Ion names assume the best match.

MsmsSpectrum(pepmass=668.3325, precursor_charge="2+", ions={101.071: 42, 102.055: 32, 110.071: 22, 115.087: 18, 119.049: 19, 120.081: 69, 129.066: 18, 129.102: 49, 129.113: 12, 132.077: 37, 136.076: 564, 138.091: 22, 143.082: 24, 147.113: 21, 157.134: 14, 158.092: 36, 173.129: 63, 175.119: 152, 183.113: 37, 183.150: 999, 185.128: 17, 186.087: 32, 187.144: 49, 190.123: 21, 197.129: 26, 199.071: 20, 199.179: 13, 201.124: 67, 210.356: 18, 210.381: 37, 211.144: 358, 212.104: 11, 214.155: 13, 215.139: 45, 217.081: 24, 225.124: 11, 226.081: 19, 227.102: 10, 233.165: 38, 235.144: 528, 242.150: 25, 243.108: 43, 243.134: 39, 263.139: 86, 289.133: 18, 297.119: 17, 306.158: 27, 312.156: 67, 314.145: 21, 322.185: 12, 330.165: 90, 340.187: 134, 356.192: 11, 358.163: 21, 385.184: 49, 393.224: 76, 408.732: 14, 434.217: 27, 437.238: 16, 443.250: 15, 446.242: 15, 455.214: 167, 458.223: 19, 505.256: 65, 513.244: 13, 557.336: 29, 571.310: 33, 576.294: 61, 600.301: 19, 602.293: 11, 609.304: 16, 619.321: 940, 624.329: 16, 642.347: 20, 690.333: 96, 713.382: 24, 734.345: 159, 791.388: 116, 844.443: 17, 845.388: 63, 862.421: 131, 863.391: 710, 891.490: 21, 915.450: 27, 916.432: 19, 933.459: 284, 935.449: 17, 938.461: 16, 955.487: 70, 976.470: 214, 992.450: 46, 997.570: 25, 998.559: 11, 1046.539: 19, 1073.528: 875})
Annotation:
imm(E) 102.055
imm(F) 120.081
imm(R) 129.113
imm(Y) 136.076
y1-NH3 158.092
y1 175.119
int. PI-CO 183.150
int. VP 197.129
int. PI 211.144
int. IE-CO 215.139
int. IE-H2O 225.124
int. PE 227.102
a2 235.144
int. IE 243.134
b2 263.139
y2 322.185
int. PIE 340.187
int. IED 358.163
y3 393.224
int. PIED 455.214
y5-NH3 602.293
y5 619.321
y6 734.345
y7-H2O 845.388
y7 863.391
y8 976.470
y9 1073.528
Assignment: YVPIEDPEAFR
Conf.: confident, 99%
Chemical formula: C62H90N14O19
Monoisotopic mass: 1334.6507 Da
Cleavages seen: 8 of 10
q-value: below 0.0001
Source protein: tRNA uridine(34) hydroxylase (trhO, O31457)
Residues: 13-23
Taxon: Bacillus subtilis
Neutral mass: 1334.650 Da
Stretches of unproven order: Y1-V2, P7-E8

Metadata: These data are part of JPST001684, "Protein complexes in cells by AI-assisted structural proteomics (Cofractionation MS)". The analysed material came from Bacillus subtilis subsp. subtilis str. 168. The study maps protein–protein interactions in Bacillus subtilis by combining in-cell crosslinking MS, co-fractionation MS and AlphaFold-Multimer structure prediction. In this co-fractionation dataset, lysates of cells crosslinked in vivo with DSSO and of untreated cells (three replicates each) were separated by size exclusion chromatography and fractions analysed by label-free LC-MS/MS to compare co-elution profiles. Conditions of this sample: strain: 168. The peptides result from digestion with trypsin. Instrument = Q Exactive.